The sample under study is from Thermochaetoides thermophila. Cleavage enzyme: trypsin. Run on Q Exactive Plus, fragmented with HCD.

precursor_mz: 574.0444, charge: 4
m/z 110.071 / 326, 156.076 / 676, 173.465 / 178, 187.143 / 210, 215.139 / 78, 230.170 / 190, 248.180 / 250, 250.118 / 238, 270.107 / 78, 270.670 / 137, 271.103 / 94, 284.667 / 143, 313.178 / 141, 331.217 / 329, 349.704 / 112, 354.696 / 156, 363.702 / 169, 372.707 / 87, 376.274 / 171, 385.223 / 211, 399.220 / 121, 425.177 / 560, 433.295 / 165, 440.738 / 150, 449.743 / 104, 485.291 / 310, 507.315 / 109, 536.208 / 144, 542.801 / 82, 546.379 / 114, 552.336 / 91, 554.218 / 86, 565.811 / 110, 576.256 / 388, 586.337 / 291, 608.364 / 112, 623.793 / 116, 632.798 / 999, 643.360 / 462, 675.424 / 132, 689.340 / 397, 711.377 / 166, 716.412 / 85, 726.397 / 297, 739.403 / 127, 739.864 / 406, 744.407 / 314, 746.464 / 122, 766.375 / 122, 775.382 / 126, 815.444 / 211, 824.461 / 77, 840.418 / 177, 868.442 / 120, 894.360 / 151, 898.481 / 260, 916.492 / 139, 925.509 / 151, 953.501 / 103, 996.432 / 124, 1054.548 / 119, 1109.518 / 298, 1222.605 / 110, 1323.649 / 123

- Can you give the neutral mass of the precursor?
  Mass (neutral) 2292.148 Da, computed as (m/z − 1.00728) × 4.

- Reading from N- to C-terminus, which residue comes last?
  H (histidine).

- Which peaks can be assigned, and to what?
  110.071: immonium H
156.076: y1
187.143: internal-TI-CO
215.139: internal-TI
230.170: intact tag
270.107: internal-PGD
271.103: y2
331.217: b1
425.177: y4
485.291: b3
536.208: y5-H2O
554.218: y5
576.256: y10²⁺
586.337: b4
623.793: y11-H2O²⁺
632.798: y11²⁺
643.360: b5
689.340: y12²⁺
716.412: a6
726.397: b6-H2O
739.864: y13²⁺
744.407: b6
766.375: y14-H2O²⁺
775.382: y14²⁺
815.444: b7
894.360: y8
898.481: b8-H2O
916.492: b8

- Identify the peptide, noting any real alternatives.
  [TMT6plex]-TPGTGTATILTRPQDEPGDH
Reliability: confident, 99%

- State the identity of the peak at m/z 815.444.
  m/z 815.444 corresponds to b7, i.e. the first 7 residues (TPGTGTA), charge 1+.